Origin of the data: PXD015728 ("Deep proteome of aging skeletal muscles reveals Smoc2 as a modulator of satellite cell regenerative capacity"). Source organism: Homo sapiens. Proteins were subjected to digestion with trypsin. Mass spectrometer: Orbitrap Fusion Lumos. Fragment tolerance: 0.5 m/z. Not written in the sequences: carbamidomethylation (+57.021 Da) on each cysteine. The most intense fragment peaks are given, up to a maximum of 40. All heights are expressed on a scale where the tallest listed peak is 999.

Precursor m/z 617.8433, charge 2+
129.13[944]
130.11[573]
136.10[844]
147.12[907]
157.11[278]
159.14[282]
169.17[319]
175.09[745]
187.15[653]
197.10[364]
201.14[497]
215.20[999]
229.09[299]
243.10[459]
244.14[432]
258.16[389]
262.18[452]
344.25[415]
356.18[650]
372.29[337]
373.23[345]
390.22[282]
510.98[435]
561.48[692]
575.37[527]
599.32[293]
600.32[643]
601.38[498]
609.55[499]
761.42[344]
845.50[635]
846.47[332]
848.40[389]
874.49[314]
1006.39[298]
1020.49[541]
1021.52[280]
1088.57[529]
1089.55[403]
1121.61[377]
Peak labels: b2 215.20, y1-18 129.13, y1 147.12, y9^2+ 561.48, a2 187.15, b7 845.50, y8 1020.49, b9 1088.57, y2 262.18, y8^2+ 510.98, b3-18 344.25, b9 13C 1089.55, y9 1121.61, b2-18 197.10, b7 13C 846.47, y3 390.22, y8 13C 1021.52
Candidates:
- LTFLRVDQDK 0.99
Modified residues: none
Formula: C55H91N15O17
Error: +0.3 ppm
Protein match: SPARC-related modular calcium-binding protein 2 (SMOC2, Q9H3U7)
Location: 27-36
Species: Homo sapiens
Neutral mass: 1233.672 Da
Specificity: one end was not made by the enzyme
Residues the ladder does not order: F3-D7